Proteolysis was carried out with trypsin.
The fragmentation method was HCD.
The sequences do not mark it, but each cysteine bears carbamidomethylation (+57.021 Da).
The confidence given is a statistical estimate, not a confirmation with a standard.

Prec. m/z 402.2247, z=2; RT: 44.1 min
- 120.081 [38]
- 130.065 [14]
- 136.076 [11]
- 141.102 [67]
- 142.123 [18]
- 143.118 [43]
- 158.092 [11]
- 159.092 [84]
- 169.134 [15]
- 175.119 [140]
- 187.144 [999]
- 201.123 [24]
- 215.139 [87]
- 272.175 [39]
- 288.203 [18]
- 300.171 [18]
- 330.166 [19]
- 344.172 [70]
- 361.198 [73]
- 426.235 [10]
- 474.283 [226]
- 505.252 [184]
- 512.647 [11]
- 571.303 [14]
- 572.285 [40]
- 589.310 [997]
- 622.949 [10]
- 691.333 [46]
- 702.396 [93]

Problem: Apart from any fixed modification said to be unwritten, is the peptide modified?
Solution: No reportable modification.

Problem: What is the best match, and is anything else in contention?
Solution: TLDLWR, 99%

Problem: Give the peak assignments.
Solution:
mz,ion
158.092,y1-17
159.092,W immonium
175.119,y1
187.144,a2
215.139,b2
272.175,int. LW-28
300.171,int. LW
330.166,b3
344.172,y2-17
361.198,y2
474.283,y3
571.303,y4-18
572.285,y4-17
589.310,y4
702.396,y5

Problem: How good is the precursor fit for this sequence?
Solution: Error in ppm: +1.4 (calculated m/z 402.2241).

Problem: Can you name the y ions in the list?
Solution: y1, y2, y3, y4 and y5.

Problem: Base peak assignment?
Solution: You are looking at a2 at m/z 187.144, which corresponds to the first 2 residues (TL), charge 1+, minus CO.

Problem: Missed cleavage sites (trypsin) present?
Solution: Zero.